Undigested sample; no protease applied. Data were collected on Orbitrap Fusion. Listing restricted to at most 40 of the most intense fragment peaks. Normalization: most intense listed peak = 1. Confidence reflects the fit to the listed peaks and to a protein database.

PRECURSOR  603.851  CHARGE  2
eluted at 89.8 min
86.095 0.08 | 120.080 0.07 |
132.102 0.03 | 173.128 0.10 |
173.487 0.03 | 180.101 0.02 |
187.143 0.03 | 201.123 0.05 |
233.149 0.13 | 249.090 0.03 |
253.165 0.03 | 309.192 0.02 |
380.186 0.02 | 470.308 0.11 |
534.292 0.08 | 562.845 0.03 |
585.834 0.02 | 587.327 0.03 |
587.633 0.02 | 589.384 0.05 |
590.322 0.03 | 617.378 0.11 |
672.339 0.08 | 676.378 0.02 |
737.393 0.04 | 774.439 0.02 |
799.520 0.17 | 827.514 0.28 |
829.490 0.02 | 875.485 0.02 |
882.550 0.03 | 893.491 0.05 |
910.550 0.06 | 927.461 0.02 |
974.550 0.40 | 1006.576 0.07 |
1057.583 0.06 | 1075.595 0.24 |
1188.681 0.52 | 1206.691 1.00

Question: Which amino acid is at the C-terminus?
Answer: That is leucine or isoleucine (L/I).

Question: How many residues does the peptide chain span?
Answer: 10 residues in total.

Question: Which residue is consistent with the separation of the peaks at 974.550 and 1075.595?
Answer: That is a gap of 101.045, so it matches threonine (T) (residue mass 101.048).

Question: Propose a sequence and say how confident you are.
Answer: SLIRFPLM[+15.9949]TI
Probability correct: 99%

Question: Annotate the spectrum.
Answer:
86.095: immonium L/I
120.080: immonium F
132.102: y1
173.128: a2
201.123: b2
233.149: y2
249.090: M[+15.9949]T internal
309.192: b5++
380.186: y3
470.308: b4
589.384: a5
590.322: y5
617.378: b5
737.393: y6
799.520: a7
827.514: b7
829.490: y7-CH4SO
875.485: y7-H2O
893.491: y7
910.550: b8-CH4SO
974.550: b8
1006.576: y8
1057.583: b9-H2O
1075.595: b9
1206.691: parent

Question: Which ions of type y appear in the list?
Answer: y1, y2, y3, y5, y6, y7 and y8.

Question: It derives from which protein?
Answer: BTB/POZ domain-containing protein 1 (BTBD1, Q9H0C5), residues 273 to 282.

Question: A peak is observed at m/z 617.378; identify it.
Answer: m/z 617.378 is identified as b5, representing the first 5 residues (SLIRF), charge 1+.

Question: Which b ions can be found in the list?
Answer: b2, b4, b5, b7, b8 and b9.